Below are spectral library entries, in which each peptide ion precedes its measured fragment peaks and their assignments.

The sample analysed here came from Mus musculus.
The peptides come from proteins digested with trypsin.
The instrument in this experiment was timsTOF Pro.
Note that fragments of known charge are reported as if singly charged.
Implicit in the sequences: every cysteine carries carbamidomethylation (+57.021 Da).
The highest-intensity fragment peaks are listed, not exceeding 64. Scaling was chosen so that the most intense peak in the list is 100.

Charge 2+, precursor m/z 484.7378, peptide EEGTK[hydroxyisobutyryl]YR
231.099 [4] <a(2)>,
241.081 [1] <b(2)-18>,
259.093 [1] <b(2)>,
272.171 [1],
273.092 [2],
294.135 [2],
298.102 [4] <b(3)-18>,
301.193 [2],
327.684 [5],
338.181 [28] <y(2)>,
346.687 [5] <y(5)-18^2+>,
348.167 [2],
371.154 [3],
380.197 [2],
380.234 [2],
381.138 [7],
399.152 [5] <b(4)-18>,
416.173 [3],
447.254 [3],
454.234 [2],
457.723 [9],
479.279 [3],
534.311 [6],
540.450 [2],
545.352 [1],
552.312 [34] <y(3)>,
556.351 [2],
569.258 [4],
578.290 [2],
595.270 [20],
601.359 [2],
608.859 [2],
614.280 [3],
630.352 [4],
632.289 [2],
653.362 [17] <y(4)>,
668.405 [5],
672.041 [2],
682.415 [1],
692.378 [6] <y(5)-18>,
694.367 [2],
709.992 [2],
710.384 [100] <y(5)>,
725.344 [2],
757.399 [1],
758.333 [3],
776.352 [2] <b(6)-18>,
777.349 [2],
782.454 [8],
820.461 [2],
821.420 [6] <y(6)-18>,
830.454 [2],
838.421 [5],
839.371 [2],
839.424 [12] <y(6)>,
842.437 [2],
879.448 [3],
916.446 [5],
932.448 [35],
950.459 [36],
950.563 [2],
967.529 [51],
968.481 [44],
968.587 [28]
Match confidence: 0.90

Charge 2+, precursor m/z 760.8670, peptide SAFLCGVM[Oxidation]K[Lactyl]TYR
284.159 [1],
306.146 [11] <b(3)>,
319.106 [2],
339.178 [1],
376.162 [1],
391.243 [3],
396.209 [1],
401.221 [2] <b(4)-18>,
403.198 [2],
419.231 [11] <b(4)>,
426.235 [1],
439.229 [7] <y(3)>,
441.235 [3],
445.210 [1],
449.174 [1],
466.179 [3],
513.311 [1],
527.256 [3],
561.249 [3] <b(5)-18>,
580.264 [3],
591.816 [2],
605.829 [2],
610.753 [1],
626.313 [2],
631.320 [2],
636.280 [5] <b(6)>,
645.351 [1],
648.283 [2],
655.338 [12],
677.812 [1],
689.349 [1],
718.335 [2],
736.355 [4],
736.883 [2],
751.867 [4] <parent-18^2+>,
752.389 [2],
753.386 [2],
753.859 [3],
762.891 [2],
786.382 [32] <y(5)>,
820.439 [1],
839.395 [2],
848.445 [1],
885.445 [4] <y(6)>,
942.474 [41] <y(7)>,
944.491 [4],
962.497 [1],
982.447 [1],
1072.568 [2],
1082.507 [3] <b(9)>,
1102.506 [45] <y(8)>,
1105.489 [2],
1156.512 [6],
1215.593 [17] <y(9)>,
1215.604 [6],
1316.712 [1],
1323.688 [5],
1362.661 [19] <y(10)>,
1413.715 [4],
1468.684 [17],
1519.839 [51],
1520.727 [100] <parent>,
1522.016 [2],
1523.876 [9]
Match confidence: 0.90

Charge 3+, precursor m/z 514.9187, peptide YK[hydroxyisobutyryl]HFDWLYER
304.162 [1] <y(2)>,
467.225 [14] <y(3)>,
580.310 [9] <y(4)>,
766.390 [5] <y(5)>,
777.359 [9] <b(5)>,
881.420 [1] <y(6)>,
935.445 [8] <a(6)>,
963.439 [10] <b(6)>,
1048.526 [2] <a(7)>,
1076.520 [4] <b(7)>,
1165.543 [2] <y(8)>,
1379.679 [3] <y(9)>,
1524.731 [4],
1542.742 [100] <parent>
Match confidence: 0.90

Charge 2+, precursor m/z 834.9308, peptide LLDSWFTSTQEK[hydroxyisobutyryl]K
342.201 [2] <b(3)>,
361.155 [1],
361.244 [3] <y(2)>,
368.232 [2],
370.173 [1],
370.192 [1],
384.203 [1],
389.146 [1] <DSW internal>,
429.238 [5] <b(4)>,
444.175 [1],
484.216 [2],
490.282 [2] <y(3)>,
509.314 [1],
582.260 [1],
587.321 [6] <a(5)>,
597.304 [3] <b(5)-18>,
599.301 [2],
600.269 [1],
615.313 [3] <b(5)>,
617.316 [1],
618.343 [4] <y(4)>,
620.248 [1],
649.300 [2],
655.839 [1],
681.315 [1],
695.268 [1],
699.356 [1],
702.378 [1] <y(5)-17>,
719.393 [4] <y(5)>,
734.404 [1],
742.369 [1],
744.370 [2] <b(6)-18>,
745.363 [3],
761.864 [1] <b(12)^2+>,
762.385 [8] <b(6)>,
778.386 [2] <y(12)^2+>,
801.428 [4],
806.423 [9] <y(6)>,
825.927 [4] <parent-18^2+>,
827.941 [3],
828.410 [2],
828.928 [2],
845.414 [1] <b(7)-18>,
846.436 [1],
879.486 [2],
907.474 [17] <y(7)>,
932.398 [1],
950.464 [1] <b(8)>,
1023.537 [1],
1036.529 [2] <y(8)-18>,
1054.545 [28] <y(8)>,
1089.563 [1],
1240.625 [5] <y(9)>,
1303.710 [3],
1309.659 [1] <y(10)-18>,
1327.649 [3] <y(10)>,
1442.684 [9] <y(11)>,
1608.835 [2],
1614.005 [1],
1651.841 [8],
1668.852 [90] <parent>,
1672.884 [100]
Match confidence: 0.90